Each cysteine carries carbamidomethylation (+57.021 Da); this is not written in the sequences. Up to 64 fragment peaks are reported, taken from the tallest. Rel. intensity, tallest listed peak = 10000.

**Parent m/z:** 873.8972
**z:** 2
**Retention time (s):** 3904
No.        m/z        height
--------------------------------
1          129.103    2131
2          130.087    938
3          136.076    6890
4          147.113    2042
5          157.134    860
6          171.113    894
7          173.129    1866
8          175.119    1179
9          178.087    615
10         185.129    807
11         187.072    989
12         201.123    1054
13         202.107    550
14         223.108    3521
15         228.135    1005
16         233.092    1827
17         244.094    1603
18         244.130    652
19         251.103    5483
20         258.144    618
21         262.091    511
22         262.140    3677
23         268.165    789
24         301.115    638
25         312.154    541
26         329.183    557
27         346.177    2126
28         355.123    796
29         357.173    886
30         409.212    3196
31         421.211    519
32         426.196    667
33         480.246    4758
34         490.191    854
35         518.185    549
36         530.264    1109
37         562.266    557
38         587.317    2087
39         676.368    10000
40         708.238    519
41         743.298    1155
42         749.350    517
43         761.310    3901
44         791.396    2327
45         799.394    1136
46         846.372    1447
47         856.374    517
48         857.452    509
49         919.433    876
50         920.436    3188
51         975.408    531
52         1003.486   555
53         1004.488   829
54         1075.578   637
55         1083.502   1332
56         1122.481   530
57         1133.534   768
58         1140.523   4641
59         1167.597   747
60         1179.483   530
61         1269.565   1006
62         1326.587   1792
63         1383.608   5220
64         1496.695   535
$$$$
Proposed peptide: YSIGGEGYEDPVAFDK (confident, 99%)
Formula: C79H111N17O28
Theoretical neutral mass: 1745.7784 Da
Precursor mass error: +0.8 ppm
Protein match: Uncharacterized protein (Esi_0135_0027, D7FJN0)
Species: Ectocarpus siliculosus
Precursor neutral mass: 1745.780 Da
Residues whose order the peaks leave open: Y1-S2, P11-V12
Assigned peaks: y1-H2O 129.103 | y1-NH3 130.087 | imm(Y) 136.076 | y1 147.113 | internal IG 171.113 | internal SI-CO 173.129 | internal GE 187.072 | internal SI 201.123 | a2 223.108 | internal IGG 228.135 | b2-H2O 233.092 | internal GGE 244.094 | y2-H2O 244.130 | b2 251.103 | internal SIG 258.144 | y2 262.140 | internal PVA 268.165 | internal GGEG 301.115 | internal DPV 312.154 | b3-H2O 346.177 | y3 409.212 | b4 421.211 | y4 480.246 | internal PVAFD 530.264 | y6 676.368 | y7 791.396 | y8 920.436 | y9 1083.502 | y10 1140.523 | y11 1269.565 | y12 1326.587 | y13 1383.608 | y14 1496.695

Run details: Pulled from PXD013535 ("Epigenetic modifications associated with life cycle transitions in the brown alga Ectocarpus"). Material from Ectocarpus siliculosus was analysed. Sample conditions: strain: Ec32; material: histones from isolated nuclei; extract: acid-extracted histones, SDS-PAGE gel band, protease digest. Digestion enzyme: trypsin. Instrument and fragmentation method: Q Exactive HF-X, HCD.